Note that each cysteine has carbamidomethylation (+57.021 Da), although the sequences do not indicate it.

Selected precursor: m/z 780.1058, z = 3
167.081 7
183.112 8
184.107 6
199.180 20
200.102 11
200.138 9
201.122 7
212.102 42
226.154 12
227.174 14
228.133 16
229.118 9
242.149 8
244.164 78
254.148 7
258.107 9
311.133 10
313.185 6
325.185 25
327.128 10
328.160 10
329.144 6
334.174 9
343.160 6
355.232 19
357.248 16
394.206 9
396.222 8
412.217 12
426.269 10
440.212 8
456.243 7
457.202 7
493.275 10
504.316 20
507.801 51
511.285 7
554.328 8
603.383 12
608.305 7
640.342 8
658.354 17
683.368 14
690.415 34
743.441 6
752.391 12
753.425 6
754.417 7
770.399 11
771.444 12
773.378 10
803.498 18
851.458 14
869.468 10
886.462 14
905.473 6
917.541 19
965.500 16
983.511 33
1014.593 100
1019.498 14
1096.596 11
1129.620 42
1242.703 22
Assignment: LLQAQESVGGILDPNLSVFLPK
How sure: high, 99%
PTMs: none; Formula: C107H176N26O32; Monoisotopic mass: 2337.2944 Da; Precursor mass error: +0.5 ppm; Protein's organism: Sparus aurata; Measured neutral mass: 2337.296 Da; Order not fixed by the main ion series: P21-K22
Fragment matches:
244.164 → y2
357.248 → y3
504.316 → y4
603.383 → y5
690.415 → y6
803.498 → y7
917.541 → y8
1014.593 → y9
507.801 → y9^2
1129.620 → y10
1242.703 → y11
227.174 → b2
355.232 → b3
426.269 → b4
554.328 → b5
683.368 → b6
770.399 → b7
869.468 → b8
983.511 → b10
1096.596 → b11
226.154 → y2-H2O
752.391 → b7-H2O
851.458 → b8-H2O
965.500 → b10-H2O
199.180 → a2
183.112 → int(LS-H2O)
184.107 → int(PN-CO)
200.102 → int(QA)
200.138 → int(NL-CO)
201.122 → int(LS)
212.102 → int(PN)
228.133 → int(NL)
229.118 → int(LD)
242.149 → int(LQ)
258.107 → int(QE)
311.133 → int(AQE-H2O)
313.185 → int(LQA)
325.185 → int(PNL)
327.128 → int(DPN)
328.160 → int(QAQ)
329.144 → int(AQE)
334.174 → int(SVF)
412.217 → int(PNLS)
440.212 → int(LDPN)
457.202 → int(QAQE)
511.285 → int(PNLSV)
658.354 → int(PNLSVF)

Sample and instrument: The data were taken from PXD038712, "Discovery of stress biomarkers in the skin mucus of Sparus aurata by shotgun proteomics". The sample is from Sparus aurata. Sample conditions: material: skin mucus; treatment: repeated net-handling. Digestion enzyme: trypsin. The mass spectrometer used for acquisition was Q Exactive.